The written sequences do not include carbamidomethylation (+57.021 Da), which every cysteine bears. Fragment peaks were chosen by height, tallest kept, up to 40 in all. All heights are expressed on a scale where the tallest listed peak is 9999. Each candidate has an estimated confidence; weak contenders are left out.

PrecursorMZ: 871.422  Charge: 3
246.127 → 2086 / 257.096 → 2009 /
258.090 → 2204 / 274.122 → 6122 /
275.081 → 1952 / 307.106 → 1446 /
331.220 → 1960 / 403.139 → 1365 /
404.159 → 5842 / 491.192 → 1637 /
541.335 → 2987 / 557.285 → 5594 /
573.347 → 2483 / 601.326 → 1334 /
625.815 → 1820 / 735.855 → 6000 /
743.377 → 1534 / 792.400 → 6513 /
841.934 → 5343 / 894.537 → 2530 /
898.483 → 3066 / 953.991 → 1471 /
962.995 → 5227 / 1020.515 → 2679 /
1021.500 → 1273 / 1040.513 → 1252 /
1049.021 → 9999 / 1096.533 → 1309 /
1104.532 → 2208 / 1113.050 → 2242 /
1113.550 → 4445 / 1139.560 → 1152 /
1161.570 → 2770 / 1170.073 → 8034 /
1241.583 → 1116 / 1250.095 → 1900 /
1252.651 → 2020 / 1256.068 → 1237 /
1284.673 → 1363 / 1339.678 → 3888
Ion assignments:
m/z 246.127: a2
m/z 274.122: b2
m/z 275.081: CN internal
m/z 331.220: y2
m/z 403.139: CNQ internal
m/z 557.285: y9^2
m/z 573.347: y4
m/z 625.815: y10^2
m/z 735.855: y12^2
m/z 792.400: y13^2
m/z 841.934: y14^2
m/z 898.483: y15^2
m/z 953.991: y16-H2O^2
m/z 962.995: y16^2
m/z 1020.515: y17^2
m/z 1040.513: y18-NH3^2
m/z 1049.021: y18^2
m/z 1096.533: y9-NH3
m/z 1104.532: y19-NH3^2
m/z 1113.050: y19^2
m/z 1113.550: y19^2 13C
m/z 1170.073: y20^2
m/z 1241.583: y21-NH3^2
m/z 1250.095: y21^2
Best hit: ICNQGDELVLGYHPQAEDIERR
Posterior probability: 99%
Calculated mass: 2611.2449 Da; Bonds covered: 14 of 21; Protein match: Spectrin beta chain (NEMVEDRAFT_v1g165235, A7S1C0); Protein positions: 1525-1546; Protein's organism: Nematostella vectensis; Precursor neutral mass: 2611.244 Da

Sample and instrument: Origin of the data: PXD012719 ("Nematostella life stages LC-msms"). Sample: Nematostella vectensis. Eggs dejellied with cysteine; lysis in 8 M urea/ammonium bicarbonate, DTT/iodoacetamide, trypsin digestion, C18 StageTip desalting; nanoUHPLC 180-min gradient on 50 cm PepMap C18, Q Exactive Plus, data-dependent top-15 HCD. Enzymatic digestion was performed using trypsin. Fragmentation | HCD.